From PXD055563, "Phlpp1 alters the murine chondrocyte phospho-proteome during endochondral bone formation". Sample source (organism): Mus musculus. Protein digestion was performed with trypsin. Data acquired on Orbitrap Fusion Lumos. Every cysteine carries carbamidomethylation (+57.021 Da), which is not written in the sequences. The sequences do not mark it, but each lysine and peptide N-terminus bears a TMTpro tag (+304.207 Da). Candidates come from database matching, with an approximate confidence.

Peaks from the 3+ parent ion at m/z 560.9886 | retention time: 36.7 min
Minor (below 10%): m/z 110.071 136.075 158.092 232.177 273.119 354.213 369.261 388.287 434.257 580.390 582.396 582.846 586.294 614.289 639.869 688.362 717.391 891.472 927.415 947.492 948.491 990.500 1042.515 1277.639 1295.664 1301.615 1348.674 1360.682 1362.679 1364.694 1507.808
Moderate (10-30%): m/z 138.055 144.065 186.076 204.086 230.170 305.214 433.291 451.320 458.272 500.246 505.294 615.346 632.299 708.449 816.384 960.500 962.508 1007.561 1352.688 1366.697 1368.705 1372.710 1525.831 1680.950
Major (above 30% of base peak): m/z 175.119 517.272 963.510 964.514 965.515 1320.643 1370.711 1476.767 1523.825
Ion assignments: 175.119 -> y1, 517.272 -> y4, 632.299 -> y5, 816.384 -> y7, 369.261 -> b1++, 433.291 -> b2++, 582.846 -> b5++, 639.869 -> b6++, 158.092 -> y1-NH3, 273.119 -> y2-NH3, 500.246 -> y4-NH3, 614.289 -> y5-H2O, 927.415 -> y8-NH3, 1680.950 -> parent, 305.214 -> cleaved tag
First choice: KQPSN[Deamidated]NLDR
Est. probability: 99%
Next best: n/a
Bond coverage: 6 of 8
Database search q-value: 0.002
Source protein: Protein kinase C alpha type (Prkca, P20444)
Residues: 325-333